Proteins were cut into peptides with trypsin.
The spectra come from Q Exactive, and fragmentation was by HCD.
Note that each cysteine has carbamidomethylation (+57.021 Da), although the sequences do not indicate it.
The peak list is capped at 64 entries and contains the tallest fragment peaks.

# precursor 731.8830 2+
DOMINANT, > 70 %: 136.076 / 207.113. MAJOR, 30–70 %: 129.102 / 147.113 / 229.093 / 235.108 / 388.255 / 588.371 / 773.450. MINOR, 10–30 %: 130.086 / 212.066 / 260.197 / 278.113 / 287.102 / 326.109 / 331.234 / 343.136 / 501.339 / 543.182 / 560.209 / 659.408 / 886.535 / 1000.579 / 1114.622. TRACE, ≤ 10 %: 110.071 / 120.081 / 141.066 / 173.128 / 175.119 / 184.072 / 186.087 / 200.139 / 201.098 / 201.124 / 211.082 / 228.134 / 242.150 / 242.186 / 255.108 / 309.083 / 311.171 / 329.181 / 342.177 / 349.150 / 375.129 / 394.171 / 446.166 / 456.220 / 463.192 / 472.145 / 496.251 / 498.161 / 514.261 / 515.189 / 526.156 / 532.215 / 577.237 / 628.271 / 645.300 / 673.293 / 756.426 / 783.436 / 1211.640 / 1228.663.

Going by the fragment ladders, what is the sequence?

Precursor m/z = 731.8830, charge = 2+, neutral mass = 1461.751 Da.

y fragments, read from the C-terminus, starting with one water and one proton (19.018):
y1 147.113: +128.095 = K
y2 260.197: +113.084 = L/I
y3 331.234: +71.037 = A
y4 388.255: +57.021 = G
y5 501.339: +113.084 = L/I
y6 588.371: +87.032 = S
y7 659.408: +71.037 = A
y8 773.450: +114.042 = N
y9 886.535: +113.085 = L/I
y10 1000.579: +114.044 = N
y11 1114.622: +114.043 = N
y12 1228.663: +114.041 = N
Last y ion to whole peptide (MH+): 234.10 = tentatively A + Y, or F + S, or H + P, order unknown

For the b series, read from the N-terminus and start from a proton (1.007):
b2 235.108: +234.101 = tentatively A + Y, or F + S, or H + P, order unknown
b3 349.150: +114.042 = N
b4 463.192: +114.042 = N
b5 577.237: +114.045 = N

Result: [234.101]NNNLNASLGALK, incomplete where a mass is shown. Read L as L or I.

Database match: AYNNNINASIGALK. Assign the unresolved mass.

AY weighs 234.100, for the gap of 234.101.
Total: 1461.758 Da calculated, 1461.751 Da from the precursor.

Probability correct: 0.99
Assigned peaks: 129.102 is y(1)-H2O, 130.086 is y(1)-NH3, 136.076 is Imm-Y, 147.113 is y(1), 173.128 is int SI-CO, 186.087 is int NA, 200.139 is int NI-CO, 201.098 is int NN-CO, 201.124 is int SI, 207.113 is a(2), 228.134 is int NI, 229.093 is int NN, 235.108 is b(2), 242.150 is int IGA, 242.186 is y(2)-H2O, 260.197 is y(2), 278.113 is int YN, 329.181 is int ASIG, 331.234 is y(3), 342.177 is int NNI, 343.136 is int NNN, 349.150 is b(3), 388.255 is y(4), 446.166 is b(4)-NH3, 456.220 is int NNNI, 463.192 is b(4), 501.339 is y(5), 560.209 is b(5)-NH3, 577.237 is b(5), 588.371 is y(6), 659.408 is y(7), 673.293 is b(6)-NH3, 756.426 is y(8)-NH3, 773.450 is y(8), 886.535 is y(9), 1000.579 is y(10), 1114.622 is y(11), 1211.640 is y(12)-NH3, 1228.663 is y(12)